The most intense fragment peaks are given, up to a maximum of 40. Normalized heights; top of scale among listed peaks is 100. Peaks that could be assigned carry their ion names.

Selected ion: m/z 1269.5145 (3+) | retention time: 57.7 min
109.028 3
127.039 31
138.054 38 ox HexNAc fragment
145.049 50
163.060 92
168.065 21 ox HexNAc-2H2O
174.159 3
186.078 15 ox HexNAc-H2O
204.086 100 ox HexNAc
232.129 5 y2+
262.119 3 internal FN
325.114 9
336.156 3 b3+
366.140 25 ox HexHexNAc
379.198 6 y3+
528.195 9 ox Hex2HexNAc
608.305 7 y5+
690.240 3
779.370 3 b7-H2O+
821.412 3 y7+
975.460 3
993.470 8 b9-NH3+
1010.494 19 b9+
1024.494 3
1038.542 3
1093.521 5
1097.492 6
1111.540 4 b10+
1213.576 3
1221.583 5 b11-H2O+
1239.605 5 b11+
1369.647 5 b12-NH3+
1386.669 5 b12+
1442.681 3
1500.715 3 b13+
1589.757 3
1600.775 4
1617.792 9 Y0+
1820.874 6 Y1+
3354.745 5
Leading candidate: AYTINSFN[Glycan:HexNAc2Hex11]VTQFNV 0.90
Mods: an N-glycan of composition HexNAc2Hex11 on N8 | Chemical formula: C156H244N20O88 | Mass error: -0.4 ppm | Bond coverage: 7 of 13 | Measured neutral mass: 3805.522 Da

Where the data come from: The protease used was trypsin.